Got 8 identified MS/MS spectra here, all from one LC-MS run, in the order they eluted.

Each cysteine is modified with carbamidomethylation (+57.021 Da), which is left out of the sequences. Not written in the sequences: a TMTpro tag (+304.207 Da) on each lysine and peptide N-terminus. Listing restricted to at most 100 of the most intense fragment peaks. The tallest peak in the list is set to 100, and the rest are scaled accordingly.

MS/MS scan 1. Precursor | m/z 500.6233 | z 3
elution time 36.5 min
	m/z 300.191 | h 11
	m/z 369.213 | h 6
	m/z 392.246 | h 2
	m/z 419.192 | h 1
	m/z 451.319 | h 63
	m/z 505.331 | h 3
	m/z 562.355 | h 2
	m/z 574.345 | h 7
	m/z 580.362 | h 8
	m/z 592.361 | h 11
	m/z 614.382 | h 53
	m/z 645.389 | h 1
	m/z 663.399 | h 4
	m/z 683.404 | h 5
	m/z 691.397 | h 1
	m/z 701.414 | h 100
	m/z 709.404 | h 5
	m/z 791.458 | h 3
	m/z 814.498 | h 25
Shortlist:
1. SLSAQEEK 99%
Annotation:
mz,ion
392.246,b1
451.319,y1
505.331,b2
562.355,y2-H2O
574.345,b3-H2O
580.362,y2
592.361,b3
645.389,b4-H2O
663.399,b4
691.397,y3-H2O
709.404,y3
791.458,b5

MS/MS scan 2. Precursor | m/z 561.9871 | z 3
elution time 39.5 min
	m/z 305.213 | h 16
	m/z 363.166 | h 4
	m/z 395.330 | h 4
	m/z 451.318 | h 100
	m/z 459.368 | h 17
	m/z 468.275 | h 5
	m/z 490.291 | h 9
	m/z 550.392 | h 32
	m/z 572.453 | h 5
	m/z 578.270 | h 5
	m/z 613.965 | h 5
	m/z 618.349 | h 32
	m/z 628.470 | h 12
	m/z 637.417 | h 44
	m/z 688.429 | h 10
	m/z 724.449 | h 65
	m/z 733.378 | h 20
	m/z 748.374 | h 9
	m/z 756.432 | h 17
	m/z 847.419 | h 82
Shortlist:
1. QGQDNLSSVK 99%
Annotation:
mz,ion
305.213,cleaved tag
451.318,y1
490.291,b2
618.349,b3
637.417,y3
724.449,y4
733.378,b4
847.419,b5

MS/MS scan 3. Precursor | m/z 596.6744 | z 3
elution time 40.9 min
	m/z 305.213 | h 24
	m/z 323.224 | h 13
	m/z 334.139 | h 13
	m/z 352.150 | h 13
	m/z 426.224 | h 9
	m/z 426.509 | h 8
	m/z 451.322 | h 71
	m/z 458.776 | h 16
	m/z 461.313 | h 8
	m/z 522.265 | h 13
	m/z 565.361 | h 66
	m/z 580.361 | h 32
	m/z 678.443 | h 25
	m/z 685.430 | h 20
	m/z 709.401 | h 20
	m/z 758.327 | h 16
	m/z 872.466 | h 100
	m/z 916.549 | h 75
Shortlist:
1. RQLVDYEEK 98%
Annotation:
mz,ion
305.213,cleaved tag
451.322,y1
458.776,b5^2+
461.313,b1
580.361,y2
685.430,b3-NH3
709.401,y3
872.466,y4
916.549,b5

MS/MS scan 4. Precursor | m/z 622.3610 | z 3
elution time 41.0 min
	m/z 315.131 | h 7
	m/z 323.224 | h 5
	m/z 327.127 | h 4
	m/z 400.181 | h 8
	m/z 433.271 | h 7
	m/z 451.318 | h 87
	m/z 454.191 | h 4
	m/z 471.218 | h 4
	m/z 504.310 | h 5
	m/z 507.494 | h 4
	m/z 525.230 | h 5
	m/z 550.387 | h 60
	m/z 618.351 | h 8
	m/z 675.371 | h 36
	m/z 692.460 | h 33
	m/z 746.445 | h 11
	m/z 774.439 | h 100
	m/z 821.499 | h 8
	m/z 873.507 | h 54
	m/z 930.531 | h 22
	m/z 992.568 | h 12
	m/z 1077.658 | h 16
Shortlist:
1. QANGVVGNEAAVK 99%
Annotation:
mz,ion
315.131,internal-NEA
400.181,internal-VGNE
433.271,b1
451.318,y1
504.310,b2
550.387,y2
618.351,b3
675.371,b4
692.460,y4
746.445,a5
774.439,b5
821.499,y5
873.507,b6
930.531,b7
992.568,y7

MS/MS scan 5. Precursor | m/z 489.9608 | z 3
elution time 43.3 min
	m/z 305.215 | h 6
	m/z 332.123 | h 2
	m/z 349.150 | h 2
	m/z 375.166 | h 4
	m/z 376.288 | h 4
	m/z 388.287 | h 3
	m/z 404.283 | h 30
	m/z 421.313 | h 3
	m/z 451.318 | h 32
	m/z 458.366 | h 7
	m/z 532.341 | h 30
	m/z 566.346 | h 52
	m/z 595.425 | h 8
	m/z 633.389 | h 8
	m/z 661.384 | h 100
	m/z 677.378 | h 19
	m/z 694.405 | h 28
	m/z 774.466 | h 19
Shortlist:
1. VQELQDK 99%
Annotation:
mz,ion
305.215,cleaved tag
376.288,a1
404.283,b1
451.318,y1
532.341,b2
566.346,y2
633.389,a3
661.384,b3
677.378,y3-NH3
694.405,y3
774.466,b4

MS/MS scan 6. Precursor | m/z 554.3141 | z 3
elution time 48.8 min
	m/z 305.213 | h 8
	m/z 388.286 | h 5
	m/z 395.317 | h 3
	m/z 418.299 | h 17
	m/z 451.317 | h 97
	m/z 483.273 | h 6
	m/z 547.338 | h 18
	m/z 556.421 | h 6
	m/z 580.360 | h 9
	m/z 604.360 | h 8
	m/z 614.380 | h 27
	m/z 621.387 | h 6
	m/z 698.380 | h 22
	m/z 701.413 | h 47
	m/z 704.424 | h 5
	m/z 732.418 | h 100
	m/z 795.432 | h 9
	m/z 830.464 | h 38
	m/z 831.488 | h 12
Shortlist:
1. LEGQVESYK 90%
Annotation:
mz,ion
305.213,cleaved tag
418.299,b1
451.317,y1
547.338,b2
604.360,b3
614.380,y2
701.413,y3
704.424,a4
732.418,b4
830.464,y4
831.488,b5

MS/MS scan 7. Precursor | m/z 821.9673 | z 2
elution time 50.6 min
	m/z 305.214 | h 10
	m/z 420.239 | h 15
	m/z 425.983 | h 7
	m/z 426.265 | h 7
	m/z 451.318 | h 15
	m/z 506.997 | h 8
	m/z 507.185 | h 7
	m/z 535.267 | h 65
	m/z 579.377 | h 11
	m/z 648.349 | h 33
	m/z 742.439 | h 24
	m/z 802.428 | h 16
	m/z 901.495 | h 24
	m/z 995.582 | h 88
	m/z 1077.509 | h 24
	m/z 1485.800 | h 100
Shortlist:
1. DDLPGVYQK 99%
Annotation:
mz,ion
305.214,cleaved tag
420.239,b1
451.318,y1
535.267,b2
579.377,y2
648.349,b3
742.439,y3
802.428,b5
901.495,b6
995.582,y6

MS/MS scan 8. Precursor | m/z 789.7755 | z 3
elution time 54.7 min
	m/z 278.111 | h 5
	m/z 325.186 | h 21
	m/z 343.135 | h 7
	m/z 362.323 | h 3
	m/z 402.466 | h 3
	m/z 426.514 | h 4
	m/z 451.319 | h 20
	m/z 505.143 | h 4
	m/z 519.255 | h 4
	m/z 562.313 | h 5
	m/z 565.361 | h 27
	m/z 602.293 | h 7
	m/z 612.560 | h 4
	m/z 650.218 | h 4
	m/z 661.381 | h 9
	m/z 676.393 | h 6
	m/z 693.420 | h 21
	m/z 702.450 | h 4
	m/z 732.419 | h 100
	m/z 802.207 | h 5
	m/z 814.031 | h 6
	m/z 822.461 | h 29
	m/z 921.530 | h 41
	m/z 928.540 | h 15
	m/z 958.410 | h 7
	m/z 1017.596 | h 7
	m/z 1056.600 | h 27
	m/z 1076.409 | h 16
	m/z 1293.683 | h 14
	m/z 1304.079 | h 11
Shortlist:
1. QEVAPVQYNIVEQNK 99%
Annotation:
mz,ion
278.111,internal-YN
325.186,internal-PVQ
451.319,y1
519.255,internal-QYNI
562.313,b2
565.361,y2
602.293,internal-PVQYN
661.381,b3
676.393,y3-NH3
693.420,y3
732.419,b4
822.461,y4
921.530,y5
928.540,b6
1017.596,y6-NH3
1056.600,b7

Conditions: The specimen is from Homo sapiens. Conditions of this sample: run type: fraction series; extract: whole proteome (no phospho-enrichment); tmt channels: vehicle (DMSO) or ALK inhibitor (AL1), monoculture or coculture with fibroblasts, 4 replicates each; fraction: 12. Digested with trypsin. Acquisition instrument: Q Exactive.